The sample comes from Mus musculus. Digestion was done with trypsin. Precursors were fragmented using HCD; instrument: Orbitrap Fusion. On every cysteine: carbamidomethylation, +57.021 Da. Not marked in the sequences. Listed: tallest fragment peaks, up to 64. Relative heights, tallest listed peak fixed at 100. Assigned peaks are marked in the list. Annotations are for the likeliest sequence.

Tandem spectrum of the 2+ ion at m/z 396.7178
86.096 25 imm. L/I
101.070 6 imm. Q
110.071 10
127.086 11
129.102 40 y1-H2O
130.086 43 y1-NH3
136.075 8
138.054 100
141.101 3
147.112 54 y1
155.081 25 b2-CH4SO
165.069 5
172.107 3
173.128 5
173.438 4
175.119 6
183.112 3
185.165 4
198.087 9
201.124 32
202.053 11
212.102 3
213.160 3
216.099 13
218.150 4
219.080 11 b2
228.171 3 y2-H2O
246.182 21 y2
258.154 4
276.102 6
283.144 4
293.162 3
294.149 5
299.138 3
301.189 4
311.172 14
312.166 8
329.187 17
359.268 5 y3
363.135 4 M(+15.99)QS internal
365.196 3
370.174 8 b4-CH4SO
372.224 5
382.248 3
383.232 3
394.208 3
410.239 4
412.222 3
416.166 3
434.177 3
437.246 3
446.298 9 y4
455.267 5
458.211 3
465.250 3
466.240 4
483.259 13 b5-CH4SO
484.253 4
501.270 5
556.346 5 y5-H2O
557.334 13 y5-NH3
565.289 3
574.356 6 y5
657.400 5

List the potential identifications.
- AM(+15.99)QSLVK (prob. 99%)

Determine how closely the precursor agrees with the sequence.
The calculated m/z comes out at 396.7178, for an error of -0.1 ppm.

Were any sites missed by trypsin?
No.

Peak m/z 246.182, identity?
That peak, m/z 246.182, is y2: the last 2 residues (VK), charge 1+.

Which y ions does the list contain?
y1, y2, y3, y4 and y5.